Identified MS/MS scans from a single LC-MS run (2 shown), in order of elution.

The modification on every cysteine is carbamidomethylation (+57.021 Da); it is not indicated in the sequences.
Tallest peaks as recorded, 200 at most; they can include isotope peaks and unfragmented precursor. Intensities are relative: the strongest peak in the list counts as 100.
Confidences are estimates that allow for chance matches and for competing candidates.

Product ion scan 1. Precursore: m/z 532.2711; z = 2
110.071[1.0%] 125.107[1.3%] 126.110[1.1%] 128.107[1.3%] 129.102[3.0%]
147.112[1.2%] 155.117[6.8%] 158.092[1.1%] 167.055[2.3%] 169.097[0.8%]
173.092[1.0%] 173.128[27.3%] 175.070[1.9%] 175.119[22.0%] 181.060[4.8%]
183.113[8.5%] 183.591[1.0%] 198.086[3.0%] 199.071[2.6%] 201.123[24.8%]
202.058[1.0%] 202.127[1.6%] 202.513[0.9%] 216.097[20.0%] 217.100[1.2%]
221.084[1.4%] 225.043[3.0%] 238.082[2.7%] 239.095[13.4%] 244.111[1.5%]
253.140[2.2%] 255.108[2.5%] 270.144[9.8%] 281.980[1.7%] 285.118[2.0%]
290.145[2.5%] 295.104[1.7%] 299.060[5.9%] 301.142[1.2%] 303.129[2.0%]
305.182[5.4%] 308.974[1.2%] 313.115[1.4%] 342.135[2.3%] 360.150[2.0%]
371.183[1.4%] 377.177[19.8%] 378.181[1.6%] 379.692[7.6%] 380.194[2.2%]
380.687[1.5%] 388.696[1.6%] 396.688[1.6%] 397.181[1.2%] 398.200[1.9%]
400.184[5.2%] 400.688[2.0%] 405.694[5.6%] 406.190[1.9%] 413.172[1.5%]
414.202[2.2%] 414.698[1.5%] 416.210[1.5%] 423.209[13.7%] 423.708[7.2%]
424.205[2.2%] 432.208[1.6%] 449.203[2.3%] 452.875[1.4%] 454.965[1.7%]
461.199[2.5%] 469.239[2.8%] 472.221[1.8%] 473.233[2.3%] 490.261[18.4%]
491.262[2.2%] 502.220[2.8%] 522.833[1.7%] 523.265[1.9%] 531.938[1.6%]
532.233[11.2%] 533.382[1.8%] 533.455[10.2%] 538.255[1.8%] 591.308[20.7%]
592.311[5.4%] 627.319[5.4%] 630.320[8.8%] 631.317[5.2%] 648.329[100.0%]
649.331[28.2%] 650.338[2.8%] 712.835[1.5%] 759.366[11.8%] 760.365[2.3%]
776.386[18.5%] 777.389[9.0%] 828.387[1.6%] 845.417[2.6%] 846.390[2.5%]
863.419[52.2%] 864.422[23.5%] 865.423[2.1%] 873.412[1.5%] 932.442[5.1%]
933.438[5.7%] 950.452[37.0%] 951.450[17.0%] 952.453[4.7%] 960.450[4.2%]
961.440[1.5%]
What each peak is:
y1-NH3 158.092
a2 173.128
internal SS 175.070
y1 175.119
b2-H2O 183.113
internal SQ-H2O 198.086
b2 201.123
b2 isotope 202.127
internal SQ 216.097
internal SQ isotope 217.100
b3-H2O 270.144
internal SSQ-H2O 285.118
y2 290.145
internal SSQ 303.129
y3-NH3 360.150
y3 377.177
y3 isotope 378.181
y7-H2O++ 379.692
y7-H2O++ isotope 380.194
y7++ 388.696
b4-H2O 398.200
b4 416.210
y8-H2O++ 423.209
y8-H2O++ isotope 423.708
y8-H2O++ 2nd isotope 424.205
b5 473.233
y4 490.261
y4 isotope 491.262
parent-H2O++ 523.265
y5 591.308
y5 isotope 592.311
y6-H2O 630.320
y6 648.329
y6 isotope 649.331
y6 2nd isotope 650.338
y7-NH3 759.366
y7-NH3 isotope 760.365
y7 776.386
y7 isotope 777.389
y8-H2O 845.417
y8-NH3 846.390
y8 863.419
y8 isotope 864.422
y8 2nd isotope 865.423
y9-H2O 932.442
y9-H2O isotope 933.438
y9 950.452
y9 isotope 951.450
y9 2nd isotope 952.453
Leading candidate: LSSQGTLSDR
Confidence: 0.99
Close rivals: none
PTMs: none
Organism: Homo sapiens

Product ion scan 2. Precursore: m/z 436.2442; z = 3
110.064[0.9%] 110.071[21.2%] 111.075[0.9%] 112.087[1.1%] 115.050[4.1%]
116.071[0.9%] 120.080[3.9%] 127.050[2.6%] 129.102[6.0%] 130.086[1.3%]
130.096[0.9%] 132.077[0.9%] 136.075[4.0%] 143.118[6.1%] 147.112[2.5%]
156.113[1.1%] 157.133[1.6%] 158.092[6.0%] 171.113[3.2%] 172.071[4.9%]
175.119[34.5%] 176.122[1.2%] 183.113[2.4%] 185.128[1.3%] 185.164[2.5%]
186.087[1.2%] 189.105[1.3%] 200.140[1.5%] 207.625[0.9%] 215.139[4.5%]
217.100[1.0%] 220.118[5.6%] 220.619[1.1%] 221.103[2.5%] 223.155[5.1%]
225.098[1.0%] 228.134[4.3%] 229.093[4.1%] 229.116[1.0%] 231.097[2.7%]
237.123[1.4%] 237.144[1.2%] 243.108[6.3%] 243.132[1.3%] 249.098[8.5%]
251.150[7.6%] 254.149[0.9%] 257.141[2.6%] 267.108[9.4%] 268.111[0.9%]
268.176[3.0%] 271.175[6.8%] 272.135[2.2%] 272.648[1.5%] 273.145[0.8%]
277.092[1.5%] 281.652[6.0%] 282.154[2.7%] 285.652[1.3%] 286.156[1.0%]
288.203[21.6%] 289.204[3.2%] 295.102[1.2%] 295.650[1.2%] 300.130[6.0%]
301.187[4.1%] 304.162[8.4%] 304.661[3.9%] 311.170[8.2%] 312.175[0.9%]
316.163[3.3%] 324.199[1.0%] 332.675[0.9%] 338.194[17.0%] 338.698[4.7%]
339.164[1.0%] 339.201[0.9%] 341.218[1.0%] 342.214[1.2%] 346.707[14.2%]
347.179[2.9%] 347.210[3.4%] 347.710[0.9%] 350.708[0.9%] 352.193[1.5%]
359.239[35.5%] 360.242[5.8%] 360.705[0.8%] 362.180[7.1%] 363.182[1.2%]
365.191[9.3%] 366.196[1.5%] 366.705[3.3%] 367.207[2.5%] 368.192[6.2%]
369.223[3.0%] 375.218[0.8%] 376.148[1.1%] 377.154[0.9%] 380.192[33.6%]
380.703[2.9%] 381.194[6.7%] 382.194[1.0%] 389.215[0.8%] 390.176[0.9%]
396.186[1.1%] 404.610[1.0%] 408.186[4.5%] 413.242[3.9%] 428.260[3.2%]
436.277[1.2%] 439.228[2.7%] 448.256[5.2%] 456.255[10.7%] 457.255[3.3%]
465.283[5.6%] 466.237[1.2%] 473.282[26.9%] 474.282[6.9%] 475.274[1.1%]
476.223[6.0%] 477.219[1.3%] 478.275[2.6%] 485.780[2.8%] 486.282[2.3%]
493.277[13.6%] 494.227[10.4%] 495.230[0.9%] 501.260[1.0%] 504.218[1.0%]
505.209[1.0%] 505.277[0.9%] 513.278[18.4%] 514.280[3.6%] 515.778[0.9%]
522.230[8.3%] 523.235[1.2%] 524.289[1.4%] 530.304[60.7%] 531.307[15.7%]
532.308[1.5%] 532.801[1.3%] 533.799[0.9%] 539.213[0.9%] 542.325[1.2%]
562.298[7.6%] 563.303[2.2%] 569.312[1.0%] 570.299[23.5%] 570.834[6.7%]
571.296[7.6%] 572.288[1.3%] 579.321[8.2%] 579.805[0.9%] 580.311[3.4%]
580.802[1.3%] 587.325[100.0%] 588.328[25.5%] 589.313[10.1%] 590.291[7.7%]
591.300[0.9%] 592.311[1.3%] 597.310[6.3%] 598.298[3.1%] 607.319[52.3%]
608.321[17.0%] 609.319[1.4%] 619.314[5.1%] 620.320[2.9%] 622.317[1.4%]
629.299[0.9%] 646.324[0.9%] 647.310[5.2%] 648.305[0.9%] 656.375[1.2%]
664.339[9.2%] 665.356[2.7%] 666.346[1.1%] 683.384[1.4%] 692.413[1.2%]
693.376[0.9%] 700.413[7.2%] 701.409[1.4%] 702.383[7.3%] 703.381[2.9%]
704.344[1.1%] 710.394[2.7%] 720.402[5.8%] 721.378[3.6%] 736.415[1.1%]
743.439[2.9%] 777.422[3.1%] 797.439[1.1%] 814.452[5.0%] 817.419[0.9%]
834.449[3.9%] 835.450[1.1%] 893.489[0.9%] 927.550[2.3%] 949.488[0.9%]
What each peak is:
immonium H 110.071
immonium H isotope 111.075
immonium R-NH3 112.087
internal GG 115.050
internal LG-CO 143.118
internal AI-CO 157.133
y1-NH3 158.092
internal LG 171.113
internal GN 172.071
y1 175.119
y1 isotope 176.122
internal AI 185.128
internal NA 186.087
internal LN-CO 200.140
a2 215.139
internal HL-CO 223.155
internal LN 228.134
internal GGN 229.093
y4++ 237.144
internal GNA 243.108
b2 243.132
internal EH-H2O 249.098
internal HL 251.150
y5-NH3++ 257.141
internal EH 267.108
internal EH isotope 268.111
y2-NH3 271.175
y6-NH3++ 285.652
y6-NH3++ isotope 286.156
y2 288.203
y2 isotope 289.204
b5-NH3++ 295.650
internal GGNA 300.130
b5++ 304.162
b5++ isotope 304.661
internal LNL 341.218
y3-NH3 342.214
y7++ 350.708
y3 359.239
y3 isotope 360.242
b6++ 360.705
b3-H2O 362.180
b3-H2O isotope 363.182
internal HLN 365.191
internal HLN isotope 366.196
b3 380.192
b7-NH3++ 380.703
b3 isotope 381.194
b3 2nd isotope 382.194
b7++ 389.215
y4-NH3 456.255
y4-NH3 isotope 457.255
a4 465.283
b9-NH3++ 466.237
y4 473.282
y4 isotope 474.282
internal HLNL 478.275
b4 493.277
b10-H2O++ 501.260
y5-NH3 513.278
y5-NH3 isotope 514.280
y10-NH3++ 524.289
y5 530.304
y5 isotope 531.307
y5 2nd isotope 532.308
y10++ 532.801
y6-NH3 570.299
y6-NH3 isotope 571.296
a5 579.321
y6 587.325
y6 isotope 588.328
b5-H2O 589.313
b5-NH3 590.291
b5 607.319
b5 isotope 608.321
b5 2nd isotope 609.319
y7-NH3 683.384
y7 700.413
b6 720.402
b7 777.422
y8 814.452
b8-NH3 817.419
b8 834.449
b8 isotope 835.450
Leading candidate: LEHLNLGGNAIR
Confidence: 0.99
Close rivals: none
PTMs: none
Organism: Homo sapiens

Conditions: Species of origin: Homo sapiens. Fragmentation was carried out by HCD.